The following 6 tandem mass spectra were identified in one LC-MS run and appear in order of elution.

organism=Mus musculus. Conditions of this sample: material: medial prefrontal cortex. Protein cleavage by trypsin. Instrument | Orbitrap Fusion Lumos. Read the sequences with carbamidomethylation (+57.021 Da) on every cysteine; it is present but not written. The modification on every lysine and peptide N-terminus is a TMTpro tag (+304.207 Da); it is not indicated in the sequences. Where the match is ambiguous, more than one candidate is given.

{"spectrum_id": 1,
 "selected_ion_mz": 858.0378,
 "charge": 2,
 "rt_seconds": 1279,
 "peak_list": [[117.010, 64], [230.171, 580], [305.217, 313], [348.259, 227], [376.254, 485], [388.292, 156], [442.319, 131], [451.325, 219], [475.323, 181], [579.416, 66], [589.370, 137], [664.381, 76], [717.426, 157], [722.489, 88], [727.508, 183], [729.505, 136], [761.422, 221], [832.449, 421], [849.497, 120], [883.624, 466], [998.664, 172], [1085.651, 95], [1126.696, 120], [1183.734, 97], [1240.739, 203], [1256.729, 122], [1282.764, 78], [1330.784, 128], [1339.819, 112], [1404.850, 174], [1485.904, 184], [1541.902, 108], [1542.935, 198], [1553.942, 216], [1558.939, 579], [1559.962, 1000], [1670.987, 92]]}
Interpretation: AVNQDKK
Certainty: 0.99
Other contenders: none
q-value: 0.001
Explained peaks: 305.217 (whole tag), 348.259 (a1), 376.254 (b1), 451.325 (y1), 475.323 (b2), 589.370 (b3), 717.426 (b4), 832.449 (b5), 883.624 (y2), 998.664 (y3), 1126.696 (y4), 1240.739 (y5), 1339.819 (y6)

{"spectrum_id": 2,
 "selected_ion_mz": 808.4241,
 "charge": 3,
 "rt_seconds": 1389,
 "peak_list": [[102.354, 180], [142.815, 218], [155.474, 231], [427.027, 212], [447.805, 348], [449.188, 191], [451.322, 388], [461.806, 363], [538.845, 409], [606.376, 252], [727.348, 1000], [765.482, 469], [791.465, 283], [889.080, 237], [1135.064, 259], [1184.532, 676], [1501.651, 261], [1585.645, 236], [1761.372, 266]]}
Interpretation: KGQPGYPSSADYSQSSR
Certainty: 0.90
Other contenders: none
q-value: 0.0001
Protein match: Protein bassoon (Bsn, O88737)
Explained peaks: 461.806 (b3++), 538.845 (b5++), 727.348 (y6), 791.465 (b10++), 1184.532 (y11)

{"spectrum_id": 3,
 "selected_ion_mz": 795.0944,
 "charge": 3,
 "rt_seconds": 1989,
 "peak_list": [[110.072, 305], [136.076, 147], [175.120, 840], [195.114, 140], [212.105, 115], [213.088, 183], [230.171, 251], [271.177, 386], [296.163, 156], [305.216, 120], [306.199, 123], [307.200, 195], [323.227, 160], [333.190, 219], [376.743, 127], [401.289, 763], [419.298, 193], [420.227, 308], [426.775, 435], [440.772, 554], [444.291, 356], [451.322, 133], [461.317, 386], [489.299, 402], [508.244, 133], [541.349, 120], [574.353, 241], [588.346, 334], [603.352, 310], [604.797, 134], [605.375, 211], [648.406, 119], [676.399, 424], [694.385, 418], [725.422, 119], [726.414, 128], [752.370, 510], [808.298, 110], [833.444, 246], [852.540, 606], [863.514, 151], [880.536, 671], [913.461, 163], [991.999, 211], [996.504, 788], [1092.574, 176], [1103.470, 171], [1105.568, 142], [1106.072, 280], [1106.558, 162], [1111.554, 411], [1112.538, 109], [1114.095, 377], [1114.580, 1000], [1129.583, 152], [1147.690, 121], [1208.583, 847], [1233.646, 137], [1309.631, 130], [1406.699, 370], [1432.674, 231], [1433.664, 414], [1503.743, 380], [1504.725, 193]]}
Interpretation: RPPPQPPTPDYTESDILR
Certainty: 0.99
Other contenders: none
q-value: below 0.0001
Protein match: SH2 domain-containing adapter protein D (Shd, O88834)
Explained peaks: 136.076 (Y immonium), 175.120 (y1), 195.114 (internal PP), 213.088 (internal PD), 271.177 (y2-NH3), 296.163 (internal PPT), 305.216 (whole tag), 376.743 (b4++), 401.289 (y3), 420.227 (internal PPPQ), 440.772 (b5++), 461.317 (b1), 489.299 (b6++), 508.244 (internal PPTPD), 541.349 (b2-NH3), 588.346 (b8++), 603.352 (y5), 604.797 (y10++), 694.385 (b10++), 752.370 (y13++), 833.444 (y7), 852.540 (a5), 863.514 (b5-NH3), 880.536 (b5), 913.461 (y16++), 991.999 (b15++), 996.504 (y8), 1208.583 (y10), 1309.631 (y11), 1406.699 (y12), 1503.743 (y13)

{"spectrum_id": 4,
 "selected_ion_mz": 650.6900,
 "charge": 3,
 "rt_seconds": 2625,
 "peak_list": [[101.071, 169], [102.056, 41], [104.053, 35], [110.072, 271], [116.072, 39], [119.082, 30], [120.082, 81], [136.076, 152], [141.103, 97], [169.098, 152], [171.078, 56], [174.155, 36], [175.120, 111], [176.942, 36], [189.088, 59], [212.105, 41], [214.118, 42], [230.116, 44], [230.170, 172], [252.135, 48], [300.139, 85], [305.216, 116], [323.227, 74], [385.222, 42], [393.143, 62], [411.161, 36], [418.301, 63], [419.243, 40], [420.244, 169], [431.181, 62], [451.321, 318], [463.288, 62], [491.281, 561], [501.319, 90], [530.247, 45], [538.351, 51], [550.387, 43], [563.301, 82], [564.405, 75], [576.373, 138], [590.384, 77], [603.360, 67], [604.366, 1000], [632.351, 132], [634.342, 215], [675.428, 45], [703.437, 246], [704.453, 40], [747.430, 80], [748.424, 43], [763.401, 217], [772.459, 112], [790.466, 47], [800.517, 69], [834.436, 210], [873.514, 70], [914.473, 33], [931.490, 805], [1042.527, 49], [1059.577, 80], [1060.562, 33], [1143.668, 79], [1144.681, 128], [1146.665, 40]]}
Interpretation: DAIVSTQPAMMVNLR
Certainty: 0.99
Other contenders: none
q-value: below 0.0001
Explained peaks: 101.071 (Q immonium), 104.053 (M immonium), 141.103 (internal PA-CO), 169.098 (internal PA), 171.078 (internal ST-H2O), 175.120 (y1), 189.088 (internal ST), 212.105 (internal TQ-H2O), 214.118 (internal VN), 230.116 (internal TQ), 300.139 (internal PAM), 305.216 (whole tag), 385.222 (y3-NH3), 420.244 (b1), 431.181 (internal PAMM), 463.288 (a2), 491.281 (b2), 501.319 (y4), 530.247 (internal PAMMV), 576.373 (a3), 604.366 (b3), 703.437 (b4), 763.401 (y6), 772.459 (b5-H2O), 790.466 (b5), 834.436 (y7), 931.490 (y8), 1042.527 (y9-NH3)

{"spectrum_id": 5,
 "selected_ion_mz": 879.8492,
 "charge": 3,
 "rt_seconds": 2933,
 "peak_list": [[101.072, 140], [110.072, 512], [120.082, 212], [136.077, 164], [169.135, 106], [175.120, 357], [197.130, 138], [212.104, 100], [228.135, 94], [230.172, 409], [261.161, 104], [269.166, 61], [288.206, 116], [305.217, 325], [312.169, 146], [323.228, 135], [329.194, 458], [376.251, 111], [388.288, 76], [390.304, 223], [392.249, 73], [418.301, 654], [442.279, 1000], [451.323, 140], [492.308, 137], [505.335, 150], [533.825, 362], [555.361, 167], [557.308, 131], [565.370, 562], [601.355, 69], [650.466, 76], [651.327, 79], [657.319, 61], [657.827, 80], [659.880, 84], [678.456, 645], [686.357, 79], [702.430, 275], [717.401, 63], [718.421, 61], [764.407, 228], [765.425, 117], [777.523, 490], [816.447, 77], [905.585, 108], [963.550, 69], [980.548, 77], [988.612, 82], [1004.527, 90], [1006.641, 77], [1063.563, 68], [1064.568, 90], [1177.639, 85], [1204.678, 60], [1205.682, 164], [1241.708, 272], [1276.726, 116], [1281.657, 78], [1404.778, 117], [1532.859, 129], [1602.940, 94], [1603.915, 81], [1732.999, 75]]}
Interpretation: LFLVQTVQQASKEDIPGR
Certainty: 0.99
Other contenders: none
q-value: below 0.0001
Protein match: Latexin (Lxn, P70202)
Explained peaks: 101.072 (Q immonium), 120.082 (F immonium), 175.120 (y1), 228.135 (internal VQ), 261.161 (internal FL), 305.217 (whole tag), 312.169 (y3-NH3), 329.194 (y3), 390.304 (a1), 418.301 (b1), 442.279 (y4), 557.308 (y5), 565.370 (b2), 650.466 (a3), 678.456 (b3), 686.357 (y6), 777.523 (b4), 905.585 (b5), 980.548 (y15++), 988.612 (b6-H2O), 1006.641 (b6), 1205.682 (y8), 1276.726 (y9), 1404.778 (y10), 1532.859 (y11)
Probable co-eluting peptide: SIPDGTEHGDFLALDLGGTNFR (3+), giving 505.335 (b2), 651.327 (y6), 764.407 (y7), 1004.527 (b7), 1063.563 (y10)

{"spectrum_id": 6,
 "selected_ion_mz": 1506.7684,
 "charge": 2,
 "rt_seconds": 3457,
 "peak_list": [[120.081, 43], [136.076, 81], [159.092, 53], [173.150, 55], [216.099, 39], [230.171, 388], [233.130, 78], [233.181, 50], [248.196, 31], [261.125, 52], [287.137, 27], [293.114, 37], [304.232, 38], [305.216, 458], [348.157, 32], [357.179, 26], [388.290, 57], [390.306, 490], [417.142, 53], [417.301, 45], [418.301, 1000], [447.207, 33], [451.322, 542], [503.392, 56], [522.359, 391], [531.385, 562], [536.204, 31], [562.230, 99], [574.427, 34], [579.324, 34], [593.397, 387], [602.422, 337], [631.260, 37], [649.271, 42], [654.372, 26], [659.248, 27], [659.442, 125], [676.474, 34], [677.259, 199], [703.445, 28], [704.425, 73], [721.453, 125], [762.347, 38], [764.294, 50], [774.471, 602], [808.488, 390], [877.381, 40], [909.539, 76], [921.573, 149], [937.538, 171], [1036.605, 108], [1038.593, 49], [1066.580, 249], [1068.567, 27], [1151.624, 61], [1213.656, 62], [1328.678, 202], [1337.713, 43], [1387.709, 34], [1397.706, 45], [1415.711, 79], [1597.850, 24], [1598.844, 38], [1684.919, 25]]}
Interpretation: ILAGDYEFDSPYWDDISQAAK
Certainty: 0.99
Other contenders: none
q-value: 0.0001
Protein match: CaM kinase-like vesicle-associated protein (Camkv, Q3UHL1)
Explained peaks: 120.081 (F immonium), 136.076 (Y immonium), 159.092 (W immonium), 216.099 (internal SQ), 233.130 (internal PY-CO), 261.125 (internal PY), 287.137 (internal SQA), 293.114 (internal YE), 305.216 (whole tag), 348.157 (internal SPY), 357.179 (internal LAGD), 390.306 (a1), 417.142 (internal WDD), 418.301 (b1), 447.207 (internal PYW), 451.322 (y1), 503.392 (a2), 522.359 (y2), 531.385 (b2), 562.230 (internal PYWD), 574.427 (a3), 593.397 (y3), 602.422 (b3), 659.442 (b4), 677.259 (internal PYWDD), 703.445 (y4-H2O), 704.425 (y4-NH3), 721.453 (y4), 774.471 (b5), 808.488 (y5), 909.539 (a6), 921.573 (y6), 937.538 (b6), 1036.605 (y7), 1066.580 (b7), 1151.624 (y8), 1213.656 (b8), 1328.678 (b9), 1337.713 (y9), 1387.709 (a10), 1397.706 (b10-H2O), 1415.711 (b10)